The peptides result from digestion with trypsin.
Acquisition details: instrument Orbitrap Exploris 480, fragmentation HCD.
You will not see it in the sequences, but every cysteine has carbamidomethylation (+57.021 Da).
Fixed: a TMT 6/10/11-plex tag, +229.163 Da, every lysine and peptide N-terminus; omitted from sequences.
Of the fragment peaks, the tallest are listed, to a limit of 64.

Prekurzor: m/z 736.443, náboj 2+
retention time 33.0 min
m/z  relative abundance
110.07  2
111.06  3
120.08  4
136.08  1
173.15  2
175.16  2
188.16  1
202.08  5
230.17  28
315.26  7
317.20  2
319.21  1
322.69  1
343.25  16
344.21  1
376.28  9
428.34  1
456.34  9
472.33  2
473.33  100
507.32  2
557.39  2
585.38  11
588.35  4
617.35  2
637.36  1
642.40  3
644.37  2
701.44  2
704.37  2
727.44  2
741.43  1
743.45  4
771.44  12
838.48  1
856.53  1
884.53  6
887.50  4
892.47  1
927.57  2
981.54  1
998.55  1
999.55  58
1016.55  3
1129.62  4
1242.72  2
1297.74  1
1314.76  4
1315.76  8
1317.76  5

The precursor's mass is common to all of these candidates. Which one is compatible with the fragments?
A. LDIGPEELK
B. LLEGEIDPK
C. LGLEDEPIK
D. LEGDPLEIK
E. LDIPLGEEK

B

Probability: 99%
Marked peaks:
y1 +K	376.28
y2 +P	473.33
y3 +D	588.35
y4 +I	701.44
y6 +GE	887.50
y7 +E	1016.55
y8 +L	1129.62
b1 +L	343.25
b2 +L	456.34
b3 +E	585.38
b4 +G	642.40
b5 +E	771.44
b6 +I	884.53
b7 +D	999.55
b7-H2O	981.54
a1	315.26
a2	428.34
a3	557.39
a5	743.45
a6	856.53
precursor-H2O 2+	727.44
intact tag	230.17